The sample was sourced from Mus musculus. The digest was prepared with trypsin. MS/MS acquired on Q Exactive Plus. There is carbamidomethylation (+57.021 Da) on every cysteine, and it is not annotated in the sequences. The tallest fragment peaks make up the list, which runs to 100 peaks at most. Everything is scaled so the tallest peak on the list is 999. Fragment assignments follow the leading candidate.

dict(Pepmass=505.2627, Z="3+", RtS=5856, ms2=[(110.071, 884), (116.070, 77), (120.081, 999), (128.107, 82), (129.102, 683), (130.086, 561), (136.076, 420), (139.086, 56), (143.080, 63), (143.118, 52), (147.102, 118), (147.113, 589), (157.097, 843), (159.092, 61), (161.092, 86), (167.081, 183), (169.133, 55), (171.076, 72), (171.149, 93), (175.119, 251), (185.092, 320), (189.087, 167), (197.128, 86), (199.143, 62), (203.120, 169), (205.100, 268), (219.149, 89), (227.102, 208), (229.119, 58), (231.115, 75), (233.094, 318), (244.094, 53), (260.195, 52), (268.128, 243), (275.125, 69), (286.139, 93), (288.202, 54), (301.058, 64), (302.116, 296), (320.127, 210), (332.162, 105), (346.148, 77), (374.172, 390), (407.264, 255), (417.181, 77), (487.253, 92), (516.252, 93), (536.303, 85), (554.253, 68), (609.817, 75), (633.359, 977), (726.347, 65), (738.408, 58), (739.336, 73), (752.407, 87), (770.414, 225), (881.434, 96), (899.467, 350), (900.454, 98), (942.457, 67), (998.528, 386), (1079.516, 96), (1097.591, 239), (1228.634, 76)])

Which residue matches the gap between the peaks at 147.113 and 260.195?
Observed difference: 113.082. Matching residue: leucine or isoleucine (L/I). Residue mass: 113.084.

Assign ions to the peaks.
y1+ +K	147.113
y2+ +L	260.195
y3+ +F	407.264
y4+ +E	536.303
y5+ +P	633.359
y6+ +H	770.414
y7+ +E	899.467
y8+ +V	998.528
y9+ +V	1097.591
y10+ +M	1228.634
b2+ +PS	185.092
b3+ +T	286.139
b4+ +M	417.181
b5+ +V	516.252
b8+ +VEH	881.434
b10++ +PE	554.253
y1-H2O+	129.102
y1-NH3+	130.086
y6-H2O+	752.407
b2-H2O+	167.081
b3-H2O+	268.128
b7-H2O+	726.347
a2+	157.097
int ST-CO	161.092
int ST-H2O	171.076
int VV-CO	171.149
int ST	189.087
int VV	199.143
int MV-CO	203.120
int TM-CO	205.100
int PE	227.102
int VE	229.119
int MV	231.115
int TM	233.094
int STM-H2O	302.116
int STM	320.127
int TMV	332.162
int PEF	374.172
int PEFL	487.253
immonium H	110.071
immonium F	120.081

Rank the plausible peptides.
{"PSTMVVEHPEFLK": "99%"}

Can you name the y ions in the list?
y1, y2, y3, y4, y5, y6, y7, y8, y9 and y10.

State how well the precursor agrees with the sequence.
Referenced to the computed m/z of 505.2622, the error is +1.1 ppm.

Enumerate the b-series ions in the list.
b2, b3, b4, b5, b8 and b10.

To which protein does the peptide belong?
Gelsolin (Gsn, P13020), residues 47 to 59.